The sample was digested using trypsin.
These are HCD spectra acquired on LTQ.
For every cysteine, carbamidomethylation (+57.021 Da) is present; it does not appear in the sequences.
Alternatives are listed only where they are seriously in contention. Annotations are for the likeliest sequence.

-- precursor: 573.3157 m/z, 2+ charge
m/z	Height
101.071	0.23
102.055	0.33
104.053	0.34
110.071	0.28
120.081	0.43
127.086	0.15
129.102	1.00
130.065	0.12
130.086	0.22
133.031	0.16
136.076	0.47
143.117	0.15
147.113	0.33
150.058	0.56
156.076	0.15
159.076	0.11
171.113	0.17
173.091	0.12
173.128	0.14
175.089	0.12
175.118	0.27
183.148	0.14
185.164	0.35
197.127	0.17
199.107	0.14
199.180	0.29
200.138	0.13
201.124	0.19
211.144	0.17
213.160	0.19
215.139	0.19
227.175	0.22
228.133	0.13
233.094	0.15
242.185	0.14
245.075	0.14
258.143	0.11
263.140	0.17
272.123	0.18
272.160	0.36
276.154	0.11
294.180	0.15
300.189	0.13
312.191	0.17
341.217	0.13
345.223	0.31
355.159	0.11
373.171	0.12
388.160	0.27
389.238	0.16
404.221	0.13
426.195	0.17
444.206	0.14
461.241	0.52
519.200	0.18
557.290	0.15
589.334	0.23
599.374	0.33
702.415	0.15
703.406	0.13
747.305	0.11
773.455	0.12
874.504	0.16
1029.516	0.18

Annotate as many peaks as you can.
y1 +M: 150.058
y2 +I: 263.140
y4 +PT: 461.241
y5 +K: 589.334
y6 +L: 702.415
y7 +A: 773.455
y8 +T: 874.504
b3 +GDV: 272.123
b4 +T: 373.171
b5 +A: 444.206
b6 +L: 557.290
b4-H2O: 355.159
b5-H2O: 426.195
int(VTA): 272.160
int(PTI-H2O): 294.180
int(PTI): 312.191
imm M: 104.053

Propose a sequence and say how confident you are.
GDVTALKPTIM 0.99

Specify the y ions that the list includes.
y1, y2, y4, y5, y6, y7 and y8.